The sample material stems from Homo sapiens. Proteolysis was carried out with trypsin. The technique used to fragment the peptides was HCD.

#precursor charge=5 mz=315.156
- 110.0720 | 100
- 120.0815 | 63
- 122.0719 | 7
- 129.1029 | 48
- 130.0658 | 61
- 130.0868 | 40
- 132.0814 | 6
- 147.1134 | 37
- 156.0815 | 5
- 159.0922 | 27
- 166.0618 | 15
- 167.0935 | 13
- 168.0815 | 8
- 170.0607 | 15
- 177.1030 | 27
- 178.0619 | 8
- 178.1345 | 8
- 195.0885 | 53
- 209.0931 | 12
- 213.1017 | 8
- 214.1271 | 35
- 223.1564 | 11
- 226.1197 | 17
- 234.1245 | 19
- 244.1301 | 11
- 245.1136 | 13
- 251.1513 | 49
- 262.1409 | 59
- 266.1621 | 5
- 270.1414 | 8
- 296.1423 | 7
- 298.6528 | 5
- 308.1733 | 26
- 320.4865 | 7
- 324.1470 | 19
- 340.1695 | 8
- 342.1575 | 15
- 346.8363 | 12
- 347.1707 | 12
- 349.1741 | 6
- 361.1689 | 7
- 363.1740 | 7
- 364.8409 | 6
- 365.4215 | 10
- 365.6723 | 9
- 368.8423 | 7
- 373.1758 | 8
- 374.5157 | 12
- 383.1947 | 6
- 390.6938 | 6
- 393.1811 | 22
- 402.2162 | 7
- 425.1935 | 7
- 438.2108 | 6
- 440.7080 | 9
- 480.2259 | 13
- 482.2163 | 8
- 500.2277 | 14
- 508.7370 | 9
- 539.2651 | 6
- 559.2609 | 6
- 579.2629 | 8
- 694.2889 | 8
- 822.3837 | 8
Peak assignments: {"147.1134": "y1 +K", "262.1409": "y2 +D", "393.1811": "y3 +M", "579.2629": "y4 +W", "694.2889": "y5 +D", "822.3837": "y6 +K", "480.2259": "y7++ +H", "320.4865": "y7+++", "508.7370": "y8++ +G", "559.2609": "y9++ +T", "373.1758": "y9+++", "251.1513": "b2 +LH", "308.1733": "b3 +G", "129.1029": "y1-H2O", "130.0868": "y1-NH3", "244.1301": "y2-H2O", "245.1136": "y2-NH3", "500.2277": "y8-NH3++", "223.1564": "a2", "167.0935": "internal HG-CO", "195.0885": "internal HG", "266.1621": "internal HK", "342.1575": "internal HGF", "438.2108": "internal GHKD", "110.0720": "imm H", "120.0815": "imm F", "159.0922": "imm W"}
Match: LHGFTGHKDWMDK
Reliability: very strong, 99%
Calculated monoisotopic mass: 1570.7351 Da | Observed mass: 1570.744 Da | Stretches of unproven order: L1-H2